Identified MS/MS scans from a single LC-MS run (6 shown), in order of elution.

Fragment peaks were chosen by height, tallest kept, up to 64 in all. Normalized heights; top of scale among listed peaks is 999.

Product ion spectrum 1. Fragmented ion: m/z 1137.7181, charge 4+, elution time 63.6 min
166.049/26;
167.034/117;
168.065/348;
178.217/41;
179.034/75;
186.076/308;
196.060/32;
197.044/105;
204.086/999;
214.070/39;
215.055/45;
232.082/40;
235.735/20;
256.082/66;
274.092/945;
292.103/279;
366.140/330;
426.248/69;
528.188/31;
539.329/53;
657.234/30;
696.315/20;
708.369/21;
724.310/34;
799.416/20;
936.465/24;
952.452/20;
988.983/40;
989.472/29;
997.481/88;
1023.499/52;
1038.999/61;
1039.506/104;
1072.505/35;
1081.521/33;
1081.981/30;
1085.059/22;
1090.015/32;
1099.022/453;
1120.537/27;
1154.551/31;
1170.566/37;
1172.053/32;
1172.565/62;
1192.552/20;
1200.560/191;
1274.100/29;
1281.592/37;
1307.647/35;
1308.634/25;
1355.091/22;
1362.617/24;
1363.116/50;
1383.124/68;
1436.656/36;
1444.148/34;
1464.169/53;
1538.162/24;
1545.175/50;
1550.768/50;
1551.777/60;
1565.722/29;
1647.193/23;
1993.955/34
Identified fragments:
y(4)	426.248
y(5)	539.329
y(7)	799.416
y(8)	936.465
y(9)	1023.499
y(10)	1170.566
y(11)	1307.647
y(12)	1436.656
HexNAc-2H2O	168.065
HexNAc-H2O	186.076
HexNAc	204.086
NeuAc-H2O	274.092
NeuAc	292.103
HexHexNAc	366.140
Hex2HexNAc	528.188
HexHexNAcNeuAc	657.234
Y0++	997.481
Y1++	1099.022
Y1+Fuc++	1172.053
Y2++	1200.560
Y3++	1281.592
Y4++	1362.617
Y0	1993.955
Y1+Fuc++ M+1	1172.565
Y4++ M+1	1363.116
Likeliest peptide: TN(HexNAc5Hex5Fuc1NeuAc2)ITQEHFSHMELPGPR
Chance of being right: 90%
Also possible: none
Share of listed intensity explained: 74% | Species: Homo sapiens | Neutral mass: 4546.843 Da | Order taken from the database: T1-Q5, M11-E12, P14-R17

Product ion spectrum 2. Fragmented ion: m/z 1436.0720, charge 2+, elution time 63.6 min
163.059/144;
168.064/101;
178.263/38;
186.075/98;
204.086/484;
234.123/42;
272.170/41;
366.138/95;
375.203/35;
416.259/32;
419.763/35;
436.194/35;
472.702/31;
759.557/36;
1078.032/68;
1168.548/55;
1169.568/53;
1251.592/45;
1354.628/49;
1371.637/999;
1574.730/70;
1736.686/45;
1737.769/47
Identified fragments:
y(3)	436.194
b(3)	375.203
a(2)	234.123
HexNAc-2H2O	168.064
HexNAc-H2O	186.075
HexNAc	204.086
HexHexNAc	366.138
Y0	1168.548
Y1	1371.637
Y2	1574.730
Likeliest peptide: NFIIN(HexNAc2Hex8)MTC(cam)R
Chance of being right: 90%
Also possible: none
Share of listed intensity explained: 75% | Species: Homo sapiens | Neutral mass: 2870.129 Da | Order taken from the database: N1-I3, I4-M6, T7-R9

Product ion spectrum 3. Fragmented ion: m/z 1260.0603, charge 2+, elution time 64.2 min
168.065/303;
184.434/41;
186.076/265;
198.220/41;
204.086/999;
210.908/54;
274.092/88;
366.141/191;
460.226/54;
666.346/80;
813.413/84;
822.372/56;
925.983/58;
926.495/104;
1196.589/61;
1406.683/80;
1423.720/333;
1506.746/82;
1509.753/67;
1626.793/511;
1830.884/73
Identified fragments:
y(6)	666.346
y(7)	813.413
y(8)	926.495
HexNAc-2H2O	168.065
HexNAc-H2O	186.076
HexNAc	204.086
HexHexNAc	366.141
Y0	1423.720
Y1	1626.793
Likeliest peptide: AGPN(HexNAc3Hex3)GTLFVADAYK
Chance of being right: 90%
Also possible: none
Share of listed intensity explained: 79% | Species: Homo sapiens | Neutral mass: 2518.106 Da | Order taken from the database: A1-T6, V9-K14

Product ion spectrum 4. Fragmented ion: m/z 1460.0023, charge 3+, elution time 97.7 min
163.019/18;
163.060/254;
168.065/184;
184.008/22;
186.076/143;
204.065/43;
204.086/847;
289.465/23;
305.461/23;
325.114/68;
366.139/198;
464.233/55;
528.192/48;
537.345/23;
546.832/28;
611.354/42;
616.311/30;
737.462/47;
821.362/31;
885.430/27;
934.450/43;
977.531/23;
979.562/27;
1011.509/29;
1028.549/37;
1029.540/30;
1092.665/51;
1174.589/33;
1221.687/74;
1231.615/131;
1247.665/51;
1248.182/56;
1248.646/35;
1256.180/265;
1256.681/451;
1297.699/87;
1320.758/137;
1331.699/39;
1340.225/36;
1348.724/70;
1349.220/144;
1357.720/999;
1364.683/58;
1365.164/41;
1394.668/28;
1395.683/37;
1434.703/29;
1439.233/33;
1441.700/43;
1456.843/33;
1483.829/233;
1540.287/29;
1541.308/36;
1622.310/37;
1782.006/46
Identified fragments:
y(9)	1028.549
b(5)	537.345
b(7)	737.462
b(10)	979.562
b(11)	1092.665
b(11)++	546.832
b(12)	1221.687
b(12)++	611.354
b(13)	1320.758
b(14)	1483.829
y(9)-NH3	1011.509
y(10)-NH3	1174.589
HexNAc-2H2O	168.065
HexNAc-H2O	186.076
HexNAc	204.086
HexHexNAc	366.139
Hex2HexNAc	528.192
Y0++	1256.180
Y1++	1357.720
Y3++	1540.287
Y0++ M+1	1256.681
Likeliest peptide: ARPVITVNAGLEVYPSILNQDN(HexNAc2Hex9)K selected as M+2
Chance of being right: 90%
Also possible: none
Share of listed intensity explained: 69% | Species: Homo sapiens | Neutral mass: 4376.985 Da (M+2 peak) | Order taken from the database: A1-I5, T6-V7, N8-G10, P15-K23

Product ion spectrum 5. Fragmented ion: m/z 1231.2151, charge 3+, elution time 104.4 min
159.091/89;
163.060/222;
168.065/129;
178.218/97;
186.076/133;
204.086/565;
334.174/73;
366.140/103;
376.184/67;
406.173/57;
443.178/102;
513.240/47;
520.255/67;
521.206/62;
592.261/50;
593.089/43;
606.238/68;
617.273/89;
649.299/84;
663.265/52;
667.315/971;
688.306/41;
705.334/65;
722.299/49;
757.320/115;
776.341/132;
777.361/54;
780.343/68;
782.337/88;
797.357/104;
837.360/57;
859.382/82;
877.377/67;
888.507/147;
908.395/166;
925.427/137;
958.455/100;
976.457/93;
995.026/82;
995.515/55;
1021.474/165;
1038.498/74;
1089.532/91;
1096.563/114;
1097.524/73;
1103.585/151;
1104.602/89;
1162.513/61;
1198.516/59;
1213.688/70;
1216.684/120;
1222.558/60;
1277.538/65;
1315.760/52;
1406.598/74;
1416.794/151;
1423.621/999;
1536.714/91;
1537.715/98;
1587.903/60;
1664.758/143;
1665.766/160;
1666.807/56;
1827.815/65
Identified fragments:
b(4)	443.178
b(5)	606.238
b(6)	663.265
b(7)	776.341
b(8)	877.377
b(9)	976.457
b(10)	1089.532
b(8)-H2O	859.382
b(9)-H2O	958.455
HexNAc-2H2O	168.065
HexNAc-H2O	186.076
HexNAc	204.086
HexHexNAc	366.140
Y0++	995.026
Y1++	1096.563
internal YGI	334.174
Likeliest peptide: SPEEYGITVISQPLN(HexNAc2Hex8)LTK
Chance of being right: 90%
Also possible: none
Share of listed intensity explained: 25% | Species: Homo sapiens | Neutral mass: 3690.623 Da | Order taken from the database: S1-E4, S11-K18

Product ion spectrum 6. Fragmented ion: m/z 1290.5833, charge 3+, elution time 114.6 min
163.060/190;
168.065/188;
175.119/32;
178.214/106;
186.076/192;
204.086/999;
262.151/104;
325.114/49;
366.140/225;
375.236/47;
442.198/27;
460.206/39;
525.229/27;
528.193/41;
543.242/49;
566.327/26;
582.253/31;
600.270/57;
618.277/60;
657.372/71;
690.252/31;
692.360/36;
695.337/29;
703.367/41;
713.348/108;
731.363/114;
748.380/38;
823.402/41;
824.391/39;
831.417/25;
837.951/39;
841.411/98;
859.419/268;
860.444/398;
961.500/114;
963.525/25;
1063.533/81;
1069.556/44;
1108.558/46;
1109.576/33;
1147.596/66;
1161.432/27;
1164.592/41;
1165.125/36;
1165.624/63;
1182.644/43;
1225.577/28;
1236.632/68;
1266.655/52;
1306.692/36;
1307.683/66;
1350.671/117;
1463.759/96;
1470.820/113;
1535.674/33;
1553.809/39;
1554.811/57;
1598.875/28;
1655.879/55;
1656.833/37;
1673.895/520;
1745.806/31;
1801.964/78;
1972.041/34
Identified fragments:
y(1)	175.119
y(2)	262.151
y(3)	375.236
y(6)	657.372
y(10)	1147.596
y(13)	1470.820
y(14)	1598.875
b(5)	460.206
b(7)	618.277
b(8)	731.363
b(9)	859.419
b(11)	1069.556
b(12)	1182.644
b(5)-H2O	442.198
b(6)-H2O	543.242
b(7)-H2O	600.270
b(8)-H2O	713.348
b(9)-H2O	841.411
b(12)-NH3	1165.624
b(15)-H2O	1553.809
a(8)	703.367
HexNAc-2H2O	168.065
HexNAc-H2O	186.076
HexNAc	204.086
HexHexNAc	366.140
Hex2HexNAc	528.193
Y0++	1165.125
Y1++	1266.655
b(15)-H2O M+1	1554.811
Likeliest peptide: TAADTTGLQPILNQFTPAN(HexNAc2Hex7)ISR
Chance of being right: 90%
Also possible: none
Share of listed intensity explained: 55% | Species: Homo sapiens | Neutral mass: 3868.728 Da | Order taken from the database: T1-T5, T6-G7, P10-I11, N13-T16, P17-N19

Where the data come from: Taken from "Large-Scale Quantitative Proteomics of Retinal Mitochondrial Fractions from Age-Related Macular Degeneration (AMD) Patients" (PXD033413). Biological source: Homo sapiens. Digestion protease: trypsin. Acquired on Orbitrap Fusion Lumos.